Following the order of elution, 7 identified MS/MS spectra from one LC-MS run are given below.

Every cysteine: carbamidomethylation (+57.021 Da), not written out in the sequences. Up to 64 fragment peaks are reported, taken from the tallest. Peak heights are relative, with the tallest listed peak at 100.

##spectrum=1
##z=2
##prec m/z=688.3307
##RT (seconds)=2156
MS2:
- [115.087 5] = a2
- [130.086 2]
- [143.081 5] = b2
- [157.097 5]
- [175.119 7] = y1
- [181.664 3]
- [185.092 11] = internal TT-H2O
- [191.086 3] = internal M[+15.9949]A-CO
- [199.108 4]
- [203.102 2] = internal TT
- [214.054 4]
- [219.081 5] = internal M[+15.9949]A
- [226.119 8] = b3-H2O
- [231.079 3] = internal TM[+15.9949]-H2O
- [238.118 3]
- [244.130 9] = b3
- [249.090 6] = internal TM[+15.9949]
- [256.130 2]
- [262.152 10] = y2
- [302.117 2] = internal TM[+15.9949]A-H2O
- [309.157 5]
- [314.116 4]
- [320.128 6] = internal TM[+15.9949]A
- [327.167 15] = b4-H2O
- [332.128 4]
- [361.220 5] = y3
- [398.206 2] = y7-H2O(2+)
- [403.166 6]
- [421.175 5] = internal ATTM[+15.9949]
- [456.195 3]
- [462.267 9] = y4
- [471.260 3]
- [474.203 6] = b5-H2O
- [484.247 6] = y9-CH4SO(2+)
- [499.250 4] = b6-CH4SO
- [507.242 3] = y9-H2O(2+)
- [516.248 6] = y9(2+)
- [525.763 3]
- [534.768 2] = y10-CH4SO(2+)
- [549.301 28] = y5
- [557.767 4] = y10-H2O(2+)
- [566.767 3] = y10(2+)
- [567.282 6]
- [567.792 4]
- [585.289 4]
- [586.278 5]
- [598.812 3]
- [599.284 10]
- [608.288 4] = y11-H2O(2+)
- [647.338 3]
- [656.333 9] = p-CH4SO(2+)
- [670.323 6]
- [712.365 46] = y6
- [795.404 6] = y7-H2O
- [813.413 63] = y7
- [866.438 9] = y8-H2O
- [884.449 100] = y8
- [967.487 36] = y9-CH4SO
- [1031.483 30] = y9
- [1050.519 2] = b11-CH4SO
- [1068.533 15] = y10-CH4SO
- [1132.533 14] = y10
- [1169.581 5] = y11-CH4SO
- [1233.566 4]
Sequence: AATTM[+15.9949]ATYSTVSR
Probability correct: 99%

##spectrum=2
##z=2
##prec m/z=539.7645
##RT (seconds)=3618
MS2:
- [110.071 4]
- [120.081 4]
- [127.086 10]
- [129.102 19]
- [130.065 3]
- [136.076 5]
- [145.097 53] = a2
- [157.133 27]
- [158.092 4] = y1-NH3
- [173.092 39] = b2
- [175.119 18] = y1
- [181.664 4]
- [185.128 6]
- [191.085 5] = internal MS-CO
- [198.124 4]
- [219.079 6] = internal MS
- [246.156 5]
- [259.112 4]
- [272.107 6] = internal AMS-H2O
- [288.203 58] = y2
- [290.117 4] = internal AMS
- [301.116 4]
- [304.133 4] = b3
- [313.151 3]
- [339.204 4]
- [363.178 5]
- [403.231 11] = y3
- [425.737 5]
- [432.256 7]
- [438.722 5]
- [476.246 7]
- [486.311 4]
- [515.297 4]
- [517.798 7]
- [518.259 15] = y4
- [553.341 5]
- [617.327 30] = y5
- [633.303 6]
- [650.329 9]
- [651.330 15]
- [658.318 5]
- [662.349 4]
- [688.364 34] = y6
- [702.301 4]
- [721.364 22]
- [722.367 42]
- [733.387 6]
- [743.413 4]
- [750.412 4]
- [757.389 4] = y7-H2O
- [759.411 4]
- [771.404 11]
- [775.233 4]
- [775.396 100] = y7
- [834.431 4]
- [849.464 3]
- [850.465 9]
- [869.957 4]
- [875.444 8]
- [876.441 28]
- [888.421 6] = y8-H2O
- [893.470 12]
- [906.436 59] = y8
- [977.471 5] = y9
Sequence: TAMSAVDDLR
Probability correct: 99%

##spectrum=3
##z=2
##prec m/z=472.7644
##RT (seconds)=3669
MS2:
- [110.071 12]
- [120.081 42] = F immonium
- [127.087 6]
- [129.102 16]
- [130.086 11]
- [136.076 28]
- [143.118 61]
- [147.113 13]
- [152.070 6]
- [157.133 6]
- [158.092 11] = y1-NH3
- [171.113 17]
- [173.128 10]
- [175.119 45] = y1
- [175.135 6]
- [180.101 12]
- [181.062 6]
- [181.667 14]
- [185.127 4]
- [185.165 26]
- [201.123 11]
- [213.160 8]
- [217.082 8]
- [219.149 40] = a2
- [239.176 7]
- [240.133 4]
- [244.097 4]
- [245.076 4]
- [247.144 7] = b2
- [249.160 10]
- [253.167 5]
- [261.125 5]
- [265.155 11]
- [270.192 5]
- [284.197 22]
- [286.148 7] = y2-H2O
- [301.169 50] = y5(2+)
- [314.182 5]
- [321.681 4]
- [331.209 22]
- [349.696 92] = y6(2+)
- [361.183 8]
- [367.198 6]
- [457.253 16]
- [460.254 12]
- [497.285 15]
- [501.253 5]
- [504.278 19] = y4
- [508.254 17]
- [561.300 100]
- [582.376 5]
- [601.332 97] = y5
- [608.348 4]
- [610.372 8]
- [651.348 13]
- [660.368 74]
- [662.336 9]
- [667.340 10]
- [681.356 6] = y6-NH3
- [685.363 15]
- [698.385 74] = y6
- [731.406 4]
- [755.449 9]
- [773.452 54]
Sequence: FVPPSIER
Probability correct: 95%

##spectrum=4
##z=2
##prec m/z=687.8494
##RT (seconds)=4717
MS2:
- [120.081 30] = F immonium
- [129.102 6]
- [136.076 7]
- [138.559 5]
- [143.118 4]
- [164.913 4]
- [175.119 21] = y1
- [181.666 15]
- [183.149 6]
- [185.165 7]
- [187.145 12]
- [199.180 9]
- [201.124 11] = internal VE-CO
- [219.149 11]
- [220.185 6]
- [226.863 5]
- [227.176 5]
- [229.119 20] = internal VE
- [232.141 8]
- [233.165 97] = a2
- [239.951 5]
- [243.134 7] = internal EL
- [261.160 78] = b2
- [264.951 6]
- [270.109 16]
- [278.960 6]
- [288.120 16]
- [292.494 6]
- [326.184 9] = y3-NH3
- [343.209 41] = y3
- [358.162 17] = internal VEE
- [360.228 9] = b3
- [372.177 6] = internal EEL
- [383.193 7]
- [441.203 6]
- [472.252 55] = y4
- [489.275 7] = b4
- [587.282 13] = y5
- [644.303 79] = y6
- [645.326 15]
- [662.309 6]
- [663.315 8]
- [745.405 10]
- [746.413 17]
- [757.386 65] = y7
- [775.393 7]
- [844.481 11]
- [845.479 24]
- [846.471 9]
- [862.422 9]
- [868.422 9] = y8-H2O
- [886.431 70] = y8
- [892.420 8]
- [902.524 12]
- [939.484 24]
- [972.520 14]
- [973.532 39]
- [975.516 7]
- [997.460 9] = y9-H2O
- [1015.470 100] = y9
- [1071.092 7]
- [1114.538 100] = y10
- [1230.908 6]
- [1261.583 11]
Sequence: LFVEELGDEPAR
Probability correct: 99%

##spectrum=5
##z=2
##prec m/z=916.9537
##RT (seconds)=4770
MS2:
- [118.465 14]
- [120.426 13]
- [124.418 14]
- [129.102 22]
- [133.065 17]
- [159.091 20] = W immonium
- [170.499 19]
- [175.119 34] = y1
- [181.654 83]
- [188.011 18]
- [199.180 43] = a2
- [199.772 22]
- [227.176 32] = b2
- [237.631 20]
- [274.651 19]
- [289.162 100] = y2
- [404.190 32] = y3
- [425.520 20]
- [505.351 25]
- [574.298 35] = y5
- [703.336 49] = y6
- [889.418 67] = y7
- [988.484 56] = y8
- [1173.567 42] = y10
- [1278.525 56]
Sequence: LIATGGM[+15.9949]GQVWEAVDNR
Probability correct: 99%

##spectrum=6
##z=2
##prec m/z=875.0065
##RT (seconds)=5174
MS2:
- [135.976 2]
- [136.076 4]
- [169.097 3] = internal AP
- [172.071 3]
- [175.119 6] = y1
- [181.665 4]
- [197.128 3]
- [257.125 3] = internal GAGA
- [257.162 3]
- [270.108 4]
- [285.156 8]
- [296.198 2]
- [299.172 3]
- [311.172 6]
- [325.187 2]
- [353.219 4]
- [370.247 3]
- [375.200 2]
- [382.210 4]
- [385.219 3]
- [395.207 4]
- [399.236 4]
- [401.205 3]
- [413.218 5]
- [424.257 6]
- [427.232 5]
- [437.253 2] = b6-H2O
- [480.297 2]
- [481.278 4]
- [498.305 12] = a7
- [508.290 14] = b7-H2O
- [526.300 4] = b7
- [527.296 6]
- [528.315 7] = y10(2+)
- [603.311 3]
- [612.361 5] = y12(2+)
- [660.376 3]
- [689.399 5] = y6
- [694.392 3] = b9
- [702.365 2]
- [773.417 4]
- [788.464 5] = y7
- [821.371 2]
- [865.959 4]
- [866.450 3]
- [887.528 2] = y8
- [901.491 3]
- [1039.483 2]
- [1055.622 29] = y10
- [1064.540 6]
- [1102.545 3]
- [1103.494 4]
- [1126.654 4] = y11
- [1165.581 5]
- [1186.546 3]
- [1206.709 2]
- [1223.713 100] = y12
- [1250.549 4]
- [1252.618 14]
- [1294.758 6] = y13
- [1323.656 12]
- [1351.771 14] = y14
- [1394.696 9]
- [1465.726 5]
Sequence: LGVGAGAPAPAVVTTIAQR
Probability correct: 99%
Another precursor seems to contribute: NGLAAASTYQAVIDAER (2+, m/z 875.44): b2 172.07, b3 285.16, y3 375.20, b5 427.23, y5 603.31, y7 773.42, y9 1064.54, y10 1165.58, y11 1252.62, y12 1323.66, y13 1394.70, y14 1465.73

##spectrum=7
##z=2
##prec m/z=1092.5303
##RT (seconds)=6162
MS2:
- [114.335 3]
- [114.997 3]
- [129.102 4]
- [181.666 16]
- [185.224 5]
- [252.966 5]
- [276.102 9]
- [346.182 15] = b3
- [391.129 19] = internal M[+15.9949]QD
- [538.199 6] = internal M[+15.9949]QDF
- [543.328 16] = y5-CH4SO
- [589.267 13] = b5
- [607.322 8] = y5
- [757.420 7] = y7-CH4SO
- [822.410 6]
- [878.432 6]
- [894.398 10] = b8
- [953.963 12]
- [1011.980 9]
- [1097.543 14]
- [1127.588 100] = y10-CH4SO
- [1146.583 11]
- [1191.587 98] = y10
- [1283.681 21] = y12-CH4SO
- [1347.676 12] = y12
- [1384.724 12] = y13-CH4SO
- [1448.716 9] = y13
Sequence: VVM[+15.9949]QDFTGVPCIVDLATM[+15.9949]R
Probability correct: 90%

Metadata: Sample origin: Mycobacterium tuberculosis H37Rv. The digest was prepared with trypsin. Spectra from Orbitrap Eclipse.